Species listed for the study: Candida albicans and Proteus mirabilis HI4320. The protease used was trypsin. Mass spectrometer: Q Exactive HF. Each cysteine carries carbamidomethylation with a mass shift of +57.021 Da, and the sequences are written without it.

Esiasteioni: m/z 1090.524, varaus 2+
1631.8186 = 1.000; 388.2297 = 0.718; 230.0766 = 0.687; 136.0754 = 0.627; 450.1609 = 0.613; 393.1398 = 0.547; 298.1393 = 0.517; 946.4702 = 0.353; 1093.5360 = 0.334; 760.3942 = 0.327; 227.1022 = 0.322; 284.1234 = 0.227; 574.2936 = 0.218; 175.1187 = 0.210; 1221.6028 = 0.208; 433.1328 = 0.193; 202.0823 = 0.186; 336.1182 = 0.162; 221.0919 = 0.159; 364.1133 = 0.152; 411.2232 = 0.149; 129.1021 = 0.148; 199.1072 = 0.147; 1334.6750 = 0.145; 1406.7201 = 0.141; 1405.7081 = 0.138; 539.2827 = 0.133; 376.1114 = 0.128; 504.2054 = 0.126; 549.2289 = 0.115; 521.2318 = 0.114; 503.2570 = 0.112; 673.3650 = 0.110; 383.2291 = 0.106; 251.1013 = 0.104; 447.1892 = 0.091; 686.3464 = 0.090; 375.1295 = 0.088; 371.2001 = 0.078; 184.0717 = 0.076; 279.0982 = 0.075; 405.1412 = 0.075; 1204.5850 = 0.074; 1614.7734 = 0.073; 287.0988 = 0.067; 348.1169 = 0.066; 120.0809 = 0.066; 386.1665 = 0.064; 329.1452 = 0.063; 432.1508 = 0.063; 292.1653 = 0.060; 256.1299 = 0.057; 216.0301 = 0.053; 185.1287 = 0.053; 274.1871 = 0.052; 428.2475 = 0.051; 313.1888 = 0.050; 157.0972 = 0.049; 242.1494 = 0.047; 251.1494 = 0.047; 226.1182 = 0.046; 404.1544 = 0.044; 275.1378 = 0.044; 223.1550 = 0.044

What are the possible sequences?
NDYGVPEALQFWSVADNVR (confidence 99%)

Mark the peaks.
120.0809 -> F immonium, 129.1021 -> internal GV-CO, 136.0754 -> Y immonium, 157.0972 -> internal GV, 175.1187 -> y1, 185.1287 -> internal AL, 199.1072 -> internal PE-CO, 202.0823 -> a2, 221.0919 -> internal YG, 227.1022 -> internal PE, 230.0766 -> b2, 242.1494 -> internal LQ, 251.1013 -> internal DY-CO, 274.1871 -> y2, 279.0982 -> internal DY, 298.1393 -> internal PEA, 313.1888 -> internal ALQ, 329.1452 -> internal DNV, 336.1182 -> internal DYG, 371.2001 -> y3-NH3, 375.1295 -> b3-H2O, 376.1114 -> b3-NH3, 388.2297 -> y3, 393.1398 -> b3, 411.2232 -> internal PEAL, 432.1508 -> b4-H2O, 433.1328 -> b4-NH3, 450.1609 -> b4, 503.2570 -> y4, 521.2318 -> a5, 539.2827 -> internal PEALQ, 549.2289 -> b5, 574.2936 -> y5, 673.3650 -> y6, 686.3464 -> internal PEALQF, 760.3942 -> y7, 946.4702 -> y8, 1093.5360 -> y9, 1221.6028 -> y10, 1334.6750 -> y11, 1405.7081 -> y12, 1406.7201 -> y12 M+1, 1631.8186 -> y14

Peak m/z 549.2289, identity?
mz=549.2289; ion=b5; description=the first 5 residues (NDYGV), charge 1+

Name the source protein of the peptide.
Aspartate-semialdehyde dehydrogenase (usg, B4EZF8, Proteus mirabilis), residues 298 to 316.